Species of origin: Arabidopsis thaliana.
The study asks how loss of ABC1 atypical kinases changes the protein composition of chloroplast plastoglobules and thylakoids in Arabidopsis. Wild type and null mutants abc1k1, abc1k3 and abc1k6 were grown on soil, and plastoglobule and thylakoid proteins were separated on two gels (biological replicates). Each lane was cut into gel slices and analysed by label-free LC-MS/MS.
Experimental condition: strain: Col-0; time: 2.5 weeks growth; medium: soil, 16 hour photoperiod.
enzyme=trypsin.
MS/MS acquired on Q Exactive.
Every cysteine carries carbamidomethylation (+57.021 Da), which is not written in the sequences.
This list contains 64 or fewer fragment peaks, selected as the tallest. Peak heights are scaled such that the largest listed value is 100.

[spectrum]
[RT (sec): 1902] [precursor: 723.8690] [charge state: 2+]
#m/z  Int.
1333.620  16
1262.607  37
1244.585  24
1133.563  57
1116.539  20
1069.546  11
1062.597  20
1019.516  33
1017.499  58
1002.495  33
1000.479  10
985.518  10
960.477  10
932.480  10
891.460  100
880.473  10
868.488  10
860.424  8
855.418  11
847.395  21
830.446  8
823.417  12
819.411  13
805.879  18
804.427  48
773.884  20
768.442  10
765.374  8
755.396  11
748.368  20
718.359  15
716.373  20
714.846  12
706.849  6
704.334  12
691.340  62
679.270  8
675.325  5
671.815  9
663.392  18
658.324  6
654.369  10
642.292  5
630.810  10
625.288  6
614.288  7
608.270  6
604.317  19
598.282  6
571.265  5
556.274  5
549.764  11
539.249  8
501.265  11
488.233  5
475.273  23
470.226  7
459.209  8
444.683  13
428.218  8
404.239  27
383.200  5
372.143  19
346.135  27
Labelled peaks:
- y4, 475.273
- y5, 604.317
- y6, 691.340
- y7, 804.427
- y8, 891.460
- y9, 1019.516
- y10, 1133.563
- y11, 1262.607
- b4, 428.218
- b5, 556.274
- y9-17, 1002.495
- y9-18^2+, 501.265
- y10-17, 1116.539
- y11-18, 1244.585
- y12-18^2+, 658.324
- b5-17, 539.249
- b6-18, 625.288
Ranked matches:
1. LAENQSLSEAWAK (very high)
Formula: C63H99N17O22
Monoisotopic mass: 1445.7151 Da
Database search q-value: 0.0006
Protein: Photosystem II CP47 reaction center protein (psbB, P56777)
Position in protein: 292-304
Species: Arabidopsis thaliana